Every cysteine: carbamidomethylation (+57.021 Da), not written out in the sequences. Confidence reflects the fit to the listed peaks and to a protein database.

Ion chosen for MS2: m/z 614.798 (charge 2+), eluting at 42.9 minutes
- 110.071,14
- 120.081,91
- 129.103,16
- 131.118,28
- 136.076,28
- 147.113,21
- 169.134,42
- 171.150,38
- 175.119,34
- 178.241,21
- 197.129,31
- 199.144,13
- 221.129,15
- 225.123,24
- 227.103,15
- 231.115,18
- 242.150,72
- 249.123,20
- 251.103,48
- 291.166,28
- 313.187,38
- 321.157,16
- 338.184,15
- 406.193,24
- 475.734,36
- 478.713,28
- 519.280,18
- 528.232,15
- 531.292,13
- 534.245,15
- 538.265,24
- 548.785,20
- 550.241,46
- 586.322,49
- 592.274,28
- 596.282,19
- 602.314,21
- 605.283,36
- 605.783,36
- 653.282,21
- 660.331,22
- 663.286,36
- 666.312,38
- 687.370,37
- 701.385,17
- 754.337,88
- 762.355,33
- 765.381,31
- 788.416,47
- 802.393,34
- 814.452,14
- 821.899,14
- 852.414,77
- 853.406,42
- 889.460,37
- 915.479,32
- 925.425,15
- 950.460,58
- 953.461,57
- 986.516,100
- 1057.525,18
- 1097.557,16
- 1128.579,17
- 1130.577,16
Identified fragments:
147.113	y1 +K
291.166	y3 +GS
406.193	y4 +D
519.280	y5 +I
666.312	y6 +M[Oxidation]
765.381	y7 +V
852.414	y8 +S
953.461	y9 +T
129.103	y1-H2O
602.314	y6-CH4SO
701.385	y7-CH4SO
788.416	y8-CH4SO
889.460	y9-CH4SO
120.081	imm F
Sequence: AGFTSVM[Oxidation]IDGSK - 0.99
Elemental formula: C52H85N13O19S; Intensity explained: 26%; Cleavages seen: 8 of 11; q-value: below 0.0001; Precursor neutral mass: 1227.581 Da; Order not fixed by the main ion series: A1-F3, G10-S11
Likely interfering peptide: IQALDTPDNLK (2+), giving b2 242.150, b3 313.187, y5 586.322, y6 687.370, y7 802.393, y8 915.479, y9 986.516

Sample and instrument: Source species: Moorella thermoacetica ATCC 39073. Recorded for this sample: strain: ATCC 39073. Digestion: trypsin. Run on Orbitrap Fusion Lumos, fragmented with HCD.